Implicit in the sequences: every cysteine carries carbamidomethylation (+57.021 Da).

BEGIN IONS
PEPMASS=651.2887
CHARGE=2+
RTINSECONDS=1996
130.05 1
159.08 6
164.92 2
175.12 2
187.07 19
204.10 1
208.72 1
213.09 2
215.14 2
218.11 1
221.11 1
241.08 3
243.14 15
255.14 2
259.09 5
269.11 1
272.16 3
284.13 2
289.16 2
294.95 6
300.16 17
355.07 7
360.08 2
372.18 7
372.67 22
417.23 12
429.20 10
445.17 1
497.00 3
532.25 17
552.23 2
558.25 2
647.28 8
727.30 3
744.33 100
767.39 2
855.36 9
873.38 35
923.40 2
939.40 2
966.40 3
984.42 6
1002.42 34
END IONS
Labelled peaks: {"175.12": "y1 +R", "289.16": "y2 +N", "417.23": "y3 +Q", "532.25": "y4 +D", "647.28": "y5 +D", "744.33": "y6 +P", "372.67": "y6++", "873.38": "y7 +E", "1002.42": "y8 +E", "558.25": "y9++ +L", "187.07": "b2 +DA", "300.16": "b3 +L", "429.20": "b4 +E", "727.30": "y6-NH3", "855.36": "y7-H2O", "984.42": "y8-H2O", "159.08": "a2", "272.16": "a3", "213.09": "int PD", "215.14": "int LE-CO", "241.08": "int EE-H2O", "243.14": "int LE", "259.09": "int EE", "372.18": "int LEE"}
Proposed peptide: DALEEPDDQNR
How sure: confident
Lower-ranked matches: -
Mass error: +7.5 ppm
Intensity explained: 89%
Cleavages seen: 9 of 10
Species: Homo sapiens
Neutral mass: 1300.563 Da

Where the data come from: Organism of origin: Homo sapiens. Fragmentation method: HCD.